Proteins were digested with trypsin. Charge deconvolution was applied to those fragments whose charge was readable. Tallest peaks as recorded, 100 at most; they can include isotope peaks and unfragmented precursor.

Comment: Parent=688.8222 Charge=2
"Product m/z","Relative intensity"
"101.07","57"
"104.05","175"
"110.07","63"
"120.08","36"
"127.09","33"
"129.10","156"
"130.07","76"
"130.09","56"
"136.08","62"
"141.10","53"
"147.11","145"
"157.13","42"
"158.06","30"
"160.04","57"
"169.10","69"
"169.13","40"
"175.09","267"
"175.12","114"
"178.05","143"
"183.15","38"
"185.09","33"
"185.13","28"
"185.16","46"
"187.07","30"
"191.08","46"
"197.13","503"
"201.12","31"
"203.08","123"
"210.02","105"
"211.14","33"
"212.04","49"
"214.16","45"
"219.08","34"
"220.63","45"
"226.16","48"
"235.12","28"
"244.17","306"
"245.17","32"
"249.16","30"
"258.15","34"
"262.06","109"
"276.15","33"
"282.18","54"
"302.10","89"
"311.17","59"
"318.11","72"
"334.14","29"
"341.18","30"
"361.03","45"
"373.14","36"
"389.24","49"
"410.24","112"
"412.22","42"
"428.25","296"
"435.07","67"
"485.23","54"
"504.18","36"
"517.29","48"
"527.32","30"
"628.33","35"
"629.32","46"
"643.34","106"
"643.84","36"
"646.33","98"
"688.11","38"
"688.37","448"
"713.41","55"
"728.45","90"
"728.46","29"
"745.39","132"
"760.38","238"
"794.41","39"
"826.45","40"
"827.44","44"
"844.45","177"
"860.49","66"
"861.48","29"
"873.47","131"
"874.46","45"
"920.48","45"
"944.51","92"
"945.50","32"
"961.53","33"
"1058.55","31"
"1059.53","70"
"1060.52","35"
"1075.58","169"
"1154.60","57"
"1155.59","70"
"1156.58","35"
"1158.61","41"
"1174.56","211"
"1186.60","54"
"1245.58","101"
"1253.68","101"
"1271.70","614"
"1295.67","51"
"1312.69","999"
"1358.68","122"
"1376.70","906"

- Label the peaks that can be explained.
  y1 (147.11); y2 (276.15); y3 (389.24); y4 (517.29); y5 (646.33); y6 (760.38); y7 (873.47); y8 (944.51); y9 (1059.53); y10 (1174.56); y11 (1245.58); b2 (203.08); b3 (318.11); b5 (504.18); y1-H2O (129.10); y1-NH3 (130.09); y2-H2O (258.15); y5-H2O (628.33); y5-NH3 (629.32); a2 (175.09); internal-ADD (302.10); internal-ADDA (373.14); immonium Q (101.07); immonium M (104.05)

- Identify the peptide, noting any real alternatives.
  {"MADDALNEQLEK": 0.99}

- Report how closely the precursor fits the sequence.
  The error is +0.7 ppm relative to the theoretical m/z of 688.8217.